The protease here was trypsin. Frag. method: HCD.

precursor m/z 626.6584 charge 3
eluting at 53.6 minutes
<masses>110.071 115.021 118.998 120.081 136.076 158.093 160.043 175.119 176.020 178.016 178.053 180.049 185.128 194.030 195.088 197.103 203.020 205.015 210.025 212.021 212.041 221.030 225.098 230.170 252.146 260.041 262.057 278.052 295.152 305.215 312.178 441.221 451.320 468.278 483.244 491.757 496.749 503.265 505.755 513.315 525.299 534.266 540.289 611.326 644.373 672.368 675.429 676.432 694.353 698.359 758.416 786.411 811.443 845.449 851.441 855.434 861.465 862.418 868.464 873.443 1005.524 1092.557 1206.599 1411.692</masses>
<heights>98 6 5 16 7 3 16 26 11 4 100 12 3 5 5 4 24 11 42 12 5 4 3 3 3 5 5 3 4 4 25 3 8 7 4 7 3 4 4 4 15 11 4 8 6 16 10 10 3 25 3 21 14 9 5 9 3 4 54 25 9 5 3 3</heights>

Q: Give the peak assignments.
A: 175.119 (y1) | 312.178 (y2) | 441.221 (y3) | 540.289 (y4) | 611.326 (y5) | 698.359 (y6) | 811.443 (y7) | 868.464 (y8) | 1005.524 (y9) | 503.265 (y9^2) | 1092.557 (y10) | 1206.599 (y11) | 468.278 (b1) | 525.299 (b2) | 672.368 (b3) | 786.411 (b4) | 873.443 (b5) | 505.755 (b6^2) | 534.266 (b7^2) | 158.093 (y1-NH3) | 295.152 (y2-NH3) | 851.441 (y8-NH3) | 855.434 (b5-H2O) | 496.749 (b6-H2O^2) | 644.373 (a3) | 758.416 (a4) | 845.449 (a5) | 195.088 (internal-HG) | 197.103 (internal-SH-CO) | 225.098 (internal-SH) | 110.071 (Imm-H) | 120.081 (Imm-F) | 136.076 (Imm-Y) | 305.215 (intact tag)

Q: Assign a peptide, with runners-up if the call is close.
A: (+304.21)-YGFNSHGLSAVEHR - very high

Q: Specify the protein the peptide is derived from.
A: Dihydroorotate dehydrogenase (quinone), mitochondrial (Dhodh, O35435, Mus musculus), residues 146 to 159.

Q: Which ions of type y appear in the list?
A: y1, y2, y3, y4, y5, y6, y7, y8, y9, y10 and y11.

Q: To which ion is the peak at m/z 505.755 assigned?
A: Ion b6^2 is the peak at m/z 505.755: the first 6 residues (YGFNSH), charge 2+.